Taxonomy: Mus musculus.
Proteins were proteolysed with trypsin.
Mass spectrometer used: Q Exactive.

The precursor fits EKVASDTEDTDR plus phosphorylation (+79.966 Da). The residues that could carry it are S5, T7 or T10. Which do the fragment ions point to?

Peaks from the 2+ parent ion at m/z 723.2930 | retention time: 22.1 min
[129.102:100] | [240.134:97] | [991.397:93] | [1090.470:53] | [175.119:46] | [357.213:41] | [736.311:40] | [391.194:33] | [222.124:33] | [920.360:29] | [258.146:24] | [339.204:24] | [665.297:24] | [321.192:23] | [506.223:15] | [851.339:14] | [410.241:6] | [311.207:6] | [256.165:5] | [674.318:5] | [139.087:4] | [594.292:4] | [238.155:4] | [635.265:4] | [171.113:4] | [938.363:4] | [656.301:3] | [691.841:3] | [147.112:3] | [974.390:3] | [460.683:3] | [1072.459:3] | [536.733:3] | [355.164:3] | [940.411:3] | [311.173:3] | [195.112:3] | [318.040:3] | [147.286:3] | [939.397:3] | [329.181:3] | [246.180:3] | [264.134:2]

The modification sits at S5, so the peptide is EKVAS[Phospho]DTEDTDR. The assignment to S5 agrees with y6 at 736.311 and y7 at 851.339, while the assignment to T7 does not. y3 at 391.194, y4 at 506.223 and y6 at 736.311 will fit S5 but will not fit T10.

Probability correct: 99%
Ion assignments: 240.134: b2-H2O, 991.397: y9-H3PO4, 1090.470: y10-H3PO4, 175.119: y1, 357.213: b3, 736.311: y6, 391.194: y3, 920.360: y8-H3PO4, 258.146: b2, 339.204: b3-H2O, 506.223: y4, 851.339: y7, 410.241: b4-H2O, 635.265: y5, 171.113: int VA, 460.683: y8-H3PO4^2+